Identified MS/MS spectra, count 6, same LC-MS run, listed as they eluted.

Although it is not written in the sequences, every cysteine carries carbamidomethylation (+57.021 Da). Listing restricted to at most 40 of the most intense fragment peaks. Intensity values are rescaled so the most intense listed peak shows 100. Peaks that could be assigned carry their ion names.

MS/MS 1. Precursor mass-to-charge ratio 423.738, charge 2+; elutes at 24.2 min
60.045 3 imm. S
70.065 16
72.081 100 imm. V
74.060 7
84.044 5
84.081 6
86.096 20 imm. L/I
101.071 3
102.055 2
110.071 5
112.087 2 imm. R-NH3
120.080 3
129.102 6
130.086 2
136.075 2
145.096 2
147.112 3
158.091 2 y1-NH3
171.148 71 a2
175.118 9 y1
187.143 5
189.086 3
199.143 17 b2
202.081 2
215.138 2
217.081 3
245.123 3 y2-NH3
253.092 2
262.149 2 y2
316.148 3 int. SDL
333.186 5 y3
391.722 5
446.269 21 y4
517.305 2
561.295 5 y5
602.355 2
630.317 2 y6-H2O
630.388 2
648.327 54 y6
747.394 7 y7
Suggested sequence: VVSDLASR (0.99)
PTMs: none; Chemical formula: C35H63N11O13; Explained intensity: 79%

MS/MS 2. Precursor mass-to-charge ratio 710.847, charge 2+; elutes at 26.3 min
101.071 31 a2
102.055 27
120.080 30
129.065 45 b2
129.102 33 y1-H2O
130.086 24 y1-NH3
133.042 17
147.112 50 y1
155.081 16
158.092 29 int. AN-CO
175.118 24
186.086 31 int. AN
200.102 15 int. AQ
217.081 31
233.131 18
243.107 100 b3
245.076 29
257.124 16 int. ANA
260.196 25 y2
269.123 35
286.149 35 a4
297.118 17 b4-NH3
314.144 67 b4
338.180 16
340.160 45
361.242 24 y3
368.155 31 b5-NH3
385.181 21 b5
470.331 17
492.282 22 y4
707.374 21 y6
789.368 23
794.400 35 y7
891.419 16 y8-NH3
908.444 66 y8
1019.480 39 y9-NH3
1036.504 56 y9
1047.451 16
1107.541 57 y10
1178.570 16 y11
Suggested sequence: GANAAQNSSQMTLK (0.99)
PTMs: none; Chemical formula: C56H97N19O22S; Explained intensity: 73%

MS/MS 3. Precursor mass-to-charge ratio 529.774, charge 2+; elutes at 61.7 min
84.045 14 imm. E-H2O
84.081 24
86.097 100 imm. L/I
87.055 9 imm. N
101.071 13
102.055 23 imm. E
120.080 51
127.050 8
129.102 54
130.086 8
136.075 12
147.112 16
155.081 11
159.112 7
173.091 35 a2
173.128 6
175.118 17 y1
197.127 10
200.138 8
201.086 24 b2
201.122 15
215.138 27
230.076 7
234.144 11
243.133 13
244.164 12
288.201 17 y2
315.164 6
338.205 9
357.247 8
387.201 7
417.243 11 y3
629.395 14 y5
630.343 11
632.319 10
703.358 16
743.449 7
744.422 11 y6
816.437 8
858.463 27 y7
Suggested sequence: AENDVLELR (0.90)
PTMs: none; Chemical formula: C44H75N13O17; Explained intensity: 43%

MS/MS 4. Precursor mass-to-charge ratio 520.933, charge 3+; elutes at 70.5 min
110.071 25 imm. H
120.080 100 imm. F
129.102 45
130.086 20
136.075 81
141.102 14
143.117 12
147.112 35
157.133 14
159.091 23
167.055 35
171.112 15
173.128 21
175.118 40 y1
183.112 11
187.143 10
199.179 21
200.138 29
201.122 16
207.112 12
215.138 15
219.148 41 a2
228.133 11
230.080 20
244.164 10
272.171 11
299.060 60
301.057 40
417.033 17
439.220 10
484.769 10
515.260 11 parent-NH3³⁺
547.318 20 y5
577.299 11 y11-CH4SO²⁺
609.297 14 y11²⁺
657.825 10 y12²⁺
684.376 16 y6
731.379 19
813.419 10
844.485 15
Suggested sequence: FVPTEM(+15.99)GVHSVSVR (0.90)
PTMs: oxidation on M6; Chemical formula: C68H109N19O21S; Explained intensity: 30%

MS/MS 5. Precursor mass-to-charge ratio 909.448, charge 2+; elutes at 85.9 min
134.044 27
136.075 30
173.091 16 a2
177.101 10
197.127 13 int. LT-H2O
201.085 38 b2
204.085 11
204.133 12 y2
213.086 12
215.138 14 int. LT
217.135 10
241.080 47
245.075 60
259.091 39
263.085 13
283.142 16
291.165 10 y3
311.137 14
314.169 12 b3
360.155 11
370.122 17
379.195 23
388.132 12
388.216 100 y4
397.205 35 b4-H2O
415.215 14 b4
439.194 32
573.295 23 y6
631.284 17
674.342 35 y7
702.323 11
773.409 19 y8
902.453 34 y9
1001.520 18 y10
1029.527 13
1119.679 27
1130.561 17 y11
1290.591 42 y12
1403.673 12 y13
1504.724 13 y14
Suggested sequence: EALTLCEVEVTGQPSGK (0.99)
PTMs: only the fixed ones; Chemical formula: C76H128N20O29S; Explained intensity: 51%

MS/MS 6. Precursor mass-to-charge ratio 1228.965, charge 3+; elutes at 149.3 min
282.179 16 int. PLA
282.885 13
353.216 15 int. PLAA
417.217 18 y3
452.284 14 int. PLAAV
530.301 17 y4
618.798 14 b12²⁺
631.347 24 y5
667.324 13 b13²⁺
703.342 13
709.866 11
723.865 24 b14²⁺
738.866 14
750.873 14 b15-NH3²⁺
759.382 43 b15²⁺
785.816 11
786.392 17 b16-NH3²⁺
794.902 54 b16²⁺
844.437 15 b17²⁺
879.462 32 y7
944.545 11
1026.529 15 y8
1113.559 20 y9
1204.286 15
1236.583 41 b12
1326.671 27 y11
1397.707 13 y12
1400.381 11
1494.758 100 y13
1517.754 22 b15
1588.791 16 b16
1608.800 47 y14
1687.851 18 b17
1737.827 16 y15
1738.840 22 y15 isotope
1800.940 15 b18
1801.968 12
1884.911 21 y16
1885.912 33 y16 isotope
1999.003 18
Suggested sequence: IGNSLQDHGVTNPLAAVIFENPAVNSFTFTLQNR (0.99)
PTMs: none; Chemical formula: C164H254N46O51; Explained intensity: 85%

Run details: Source species: Sparus aurata. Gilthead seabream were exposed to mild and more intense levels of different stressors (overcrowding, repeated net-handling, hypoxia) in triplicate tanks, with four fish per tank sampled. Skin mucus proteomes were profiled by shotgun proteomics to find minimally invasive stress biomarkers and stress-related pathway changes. Skin mucus diluted, solubilised with DTT/EDTA buffer, cleaned up with a 2D clean-up kit, SP3 preparation, trypsin/LysC digestion; nanoLC C18 (50 cm) on Q Exactive, positive DDA top-10 HCD. Digestion protease: trypsin. For these measurements the instrument was Q Exactive.